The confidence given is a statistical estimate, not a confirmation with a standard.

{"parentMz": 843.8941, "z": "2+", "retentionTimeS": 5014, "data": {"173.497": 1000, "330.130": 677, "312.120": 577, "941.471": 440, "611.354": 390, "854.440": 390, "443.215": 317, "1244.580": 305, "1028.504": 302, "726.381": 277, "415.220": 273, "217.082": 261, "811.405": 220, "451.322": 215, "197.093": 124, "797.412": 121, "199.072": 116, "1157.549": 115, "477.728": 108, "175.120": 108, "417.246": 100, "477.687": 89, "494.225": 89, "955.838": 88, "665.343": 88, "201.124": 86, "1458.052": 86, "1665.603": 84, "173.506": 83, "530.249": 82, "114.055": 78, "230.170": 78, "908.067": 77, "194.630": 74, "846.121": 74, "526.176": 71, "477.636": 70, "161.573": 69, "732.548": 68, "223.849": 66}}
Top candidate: [Acetyl]-ATDISESSGADC[Carbamidomethyl]K[TMTpro]
Match probability: 0.99
Mods: acetylation on the N-terminus, carbamidomethylation on C12 and a TMTpro tag on K13
Calculated mass: 1685.7739 Da
Share of listed intensity explained: 65%
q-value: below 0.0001
Protein: Density-regulated protein (Denr, Q9CQJ6)
Protein's organism: Mus musculus
Neutral mass: 1685.774 Da
Marked peaks:
114.055  b1+
197.093  b2-H2O+
199.072  int TD-H2O
201.124  int IS
217.082  int TD
312.120  b3-H2O+
330.130  b3+
415.220  a4+
443.215  b4+
451.322  y1+
530.249  b5+
611.354  y2+
726.381  y3+
797.412  y4+
854.440  y5+
941.471  y6+
1028.504  y7+
1157.549  y8+
1244.580  y9+

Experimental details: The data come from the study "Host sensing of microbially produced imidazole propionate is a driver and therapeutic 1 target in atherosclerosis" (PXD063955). The sample under study is from Mus musculus. The enzyme used for digestion was trypsin. Recorded with HCD fragmentation (instrument: Orbitrap Fusion).